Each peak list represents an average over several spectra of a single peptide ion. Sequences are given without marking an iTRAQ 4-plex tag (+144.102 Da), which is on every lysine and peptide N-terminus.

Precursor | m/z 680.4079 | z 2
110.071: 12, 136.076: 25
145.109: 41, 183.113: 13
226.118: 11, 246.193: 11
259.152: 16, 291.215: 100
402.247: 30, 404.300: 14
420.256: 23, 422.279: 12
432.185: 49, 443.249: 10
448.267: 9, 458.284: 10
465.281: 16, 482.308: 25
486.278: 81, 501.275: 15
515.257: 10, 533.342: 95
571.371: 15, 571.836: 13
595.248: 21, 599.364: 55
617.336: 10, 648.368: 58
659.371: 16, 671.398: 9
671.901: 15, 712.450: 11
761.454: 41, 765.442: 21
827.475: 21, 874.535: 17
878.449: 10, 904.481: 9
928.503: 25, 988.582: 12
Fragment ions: whole tag (145.109), b1 (259.152), y1 (291.215), y2-H2O (402.247), y2 (420.256), a3 (458.284), b3 (486.278), y3 (533.342), a4 (571.371), b4 (599.364), y4 (648.368), p-H2O++ (671.398), p-NH3++ (671.901), b5 (712.450), y5 (761.454), b6 (827.475), y6 (874.535), y7 (988.582)
Possible sequences: {"NLNIIDLEK": "99%"}
Mods: only the fixed ones; Molecular formula: C55[13C]6H106N14[15N]2O18; Theoretical neutral mass: 1358.8013 Da; Intensity explained: 65%; Bond coverage: 8 of 8; Order not shown by the fragments: none

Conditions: Organism: Plasmodium falciparum. How were the ions fragmented? By HCD.